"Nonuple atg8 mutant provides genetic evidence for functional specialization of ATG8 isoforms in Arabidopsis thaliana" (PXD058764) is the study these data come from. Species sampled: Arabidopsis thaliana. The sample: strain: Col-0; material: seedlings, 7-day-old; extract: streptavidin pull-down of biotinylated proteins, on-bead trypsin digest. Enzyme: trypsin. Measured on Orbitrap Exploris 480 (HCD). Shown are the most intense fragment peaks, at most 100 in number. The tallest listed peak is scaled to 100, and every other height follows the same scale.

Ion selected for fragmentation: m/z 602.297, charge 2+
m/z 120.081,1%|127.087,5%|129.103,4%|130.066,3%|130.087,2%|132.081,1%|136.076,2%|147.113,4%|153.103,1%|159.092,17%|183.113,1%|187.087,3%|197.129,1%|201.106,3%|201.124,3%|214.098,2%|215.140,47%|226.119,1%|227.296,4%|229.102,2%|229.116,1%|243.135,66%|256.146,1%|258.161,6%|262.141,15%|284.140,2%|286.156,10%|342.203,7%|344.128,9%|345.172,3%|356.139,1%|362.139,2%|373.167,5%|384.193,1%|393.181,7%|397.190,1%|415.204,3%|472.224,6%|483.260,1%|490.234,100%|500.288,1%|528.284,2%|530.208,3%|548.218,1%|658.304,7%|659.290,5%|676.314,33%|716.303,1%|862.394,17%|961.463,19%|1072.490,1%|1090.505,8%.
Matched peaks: 147.113 [y_1 +K], 262.141 [y_2 +D], 393.181 [y_3 +M], 490.234 [y_4 +P], 676.314 [y_5 +W], 862.394 [y_6 +W], 961.463 [y_7 +V], 1090.505 [y_8 +E], 243.135 [b_2 +IE], 342.203 [b_3 +V], 528.284 [b_4 +W], 129.103 [y_1-H2O], 130.087 [y_1-NH3], 472.224 [y_4-H2O], 658.304 [y_5-H2O], 659.290 [y_5-NH3], 1072.490 [y_8-H2O], 215.140 [a_2], 500.288 [a_4], 201.106 [internal-PM-CO], 229.102 [internal-PM], 256.146 [internal-WP-CO], 258.161 [internal-VW-CO], 284.140 [internal-WP], 286.156 [internal-VW], 344.128 [internal-PMD], 345.172 [internal-WW-CO], 373.167 [internal-WW], 530.208 [internal-WPMD], 159.092 [imm W]
What it could be:
1. IEVWWPMDK (very strong, 99%)
Modifications: none
Calculated monoisotopic mass: 1202.5794 Da
Observed mass: 1202.579 Da